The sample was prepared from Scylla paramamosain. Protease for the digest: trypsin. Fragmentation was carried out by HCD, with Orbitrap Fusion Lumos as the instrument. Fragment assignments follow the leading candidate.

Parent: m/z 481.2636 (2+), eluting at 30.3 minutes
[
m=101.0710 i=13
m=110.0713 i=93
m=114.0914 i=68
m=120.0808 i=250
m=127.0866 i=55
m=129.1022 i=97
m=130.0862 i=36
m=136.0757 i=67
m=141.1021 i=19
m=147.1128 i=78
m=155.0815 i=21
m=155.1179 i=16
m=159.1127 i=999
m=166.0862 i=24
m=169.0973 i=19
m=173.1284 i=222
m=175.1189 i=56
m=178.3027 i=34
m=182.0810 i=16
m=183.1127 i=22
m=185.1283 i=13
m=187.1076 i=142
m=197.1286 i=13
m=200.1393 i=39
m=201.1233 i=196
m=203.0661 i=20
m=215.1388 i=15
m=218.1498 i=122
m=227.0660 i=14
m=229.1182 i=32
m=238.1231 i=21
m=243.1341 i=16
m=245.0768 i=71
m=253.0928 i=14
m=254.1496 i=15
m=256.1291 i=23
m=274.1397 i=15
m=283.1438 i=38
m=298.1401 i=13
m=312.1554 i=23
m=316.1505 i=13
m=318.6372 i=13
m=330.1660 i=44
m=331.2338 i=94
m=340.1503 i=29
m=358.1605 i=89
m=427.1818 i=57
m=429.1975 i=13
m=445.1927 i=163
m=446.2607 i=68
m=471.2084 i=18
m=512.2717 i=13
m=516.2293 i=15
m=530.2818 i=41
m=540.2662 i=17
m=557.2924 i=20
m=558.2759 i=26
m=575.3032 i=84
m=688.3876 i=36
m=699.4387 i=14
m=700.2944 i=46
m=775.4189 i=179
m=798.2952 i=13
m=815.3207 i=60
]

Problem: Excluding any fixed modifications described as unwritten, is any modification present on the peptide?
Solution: No.

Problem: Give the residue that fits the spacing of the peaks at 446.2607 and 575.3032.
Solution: A residue mass of 129.0426, that of glutamate (E), matches the observed gap of 129.0425.

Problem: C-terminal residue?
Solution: Lysine [K].

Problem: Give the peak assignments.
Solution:
mz,ion
129.1022,y1-H2O
130.0862,y1-NH3
147.1128,y1
159.1127,a2
169.0973,b2-H2O
185.1283,internal LA
187.1076,b2
200.1393,y2-H2O
201.1233,y2-NH3
215.1388,internal LE-CO
218.1498,y2
227.0660,internal ED-H2O
229.1182,internal DL
243.1341,internal LE
245.0768,internal ED
256.1291,b3-H2O
274.1397,b3
312.1554,internal SLE-H2O
330.1660,internal SLE
331.2338,y3
340.1503,internal LED-H2O
358.1605,internal LED
429.1975,internal EDLA
445.1927,internal SLED
446.2607,y4
557.2924,y5-H2O
558.2759,y5-NH3
575.3032,y5
688.3876,y6
775.4189,y7

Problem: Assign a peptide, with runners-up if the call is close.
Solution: SVSLEDLAK (confidence 0.99)